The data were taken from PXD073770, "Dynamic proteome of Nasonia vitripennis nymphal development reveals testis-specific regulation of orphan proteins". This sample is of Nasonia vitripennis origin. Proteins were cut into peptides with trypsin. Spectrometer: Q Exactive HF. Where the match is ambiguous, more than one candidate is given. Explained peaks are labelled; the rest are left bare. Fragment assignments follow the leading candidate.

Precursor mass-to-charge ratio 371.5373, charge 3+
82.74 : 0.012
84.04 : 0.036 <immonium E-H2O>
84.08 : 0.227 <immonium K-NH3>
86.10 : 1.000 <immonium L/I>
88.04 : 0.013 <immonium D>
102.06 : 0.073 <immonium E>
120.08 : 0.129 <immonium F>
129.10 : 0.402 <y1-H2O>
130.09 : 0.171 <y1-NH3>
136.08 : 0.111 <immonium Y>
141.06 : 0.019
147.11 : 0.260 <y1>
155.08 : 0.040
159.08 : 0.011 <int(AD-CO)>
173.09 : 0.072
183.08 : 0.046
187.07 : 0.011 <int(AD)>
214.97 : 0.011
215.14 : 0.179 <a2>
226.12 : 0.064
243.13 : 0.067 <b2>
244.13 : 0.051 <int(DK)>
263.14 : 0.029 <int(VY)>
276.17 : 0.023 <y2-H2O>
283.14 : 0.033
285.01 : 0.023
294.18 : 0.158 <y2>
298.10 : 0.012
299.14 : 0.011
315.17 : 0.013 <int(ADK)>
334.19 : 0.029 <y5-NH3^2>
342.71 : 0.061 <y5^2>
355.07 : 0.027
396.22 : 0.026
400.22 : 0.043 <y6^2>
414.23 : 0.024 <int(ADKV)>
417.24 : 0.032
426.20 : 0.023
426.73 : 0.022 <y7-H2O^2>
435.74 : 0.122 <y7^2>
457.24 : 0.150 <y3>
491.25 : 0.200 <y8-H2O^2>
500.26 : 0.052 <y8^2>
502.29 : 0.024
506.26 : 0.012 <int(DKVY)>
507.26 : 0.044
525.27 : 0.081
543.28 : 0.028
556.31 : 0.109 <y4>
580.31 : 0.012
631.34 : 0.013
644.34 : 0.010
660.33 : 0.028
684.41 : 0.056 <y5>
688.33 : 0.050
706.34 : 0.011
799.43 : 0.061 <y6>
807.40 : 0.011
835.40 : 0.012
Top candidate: IEADKVYFK (near certain)
Modifications: none; Elemental formula: C53H81N11O15; Explained intensity: 83%; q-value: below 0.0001; From protein: CS domain-containing protein (100114871, A0A7M7QHC0); Organism: Nasonia vitripennis; Precursor neutral mass: 1111.590 Da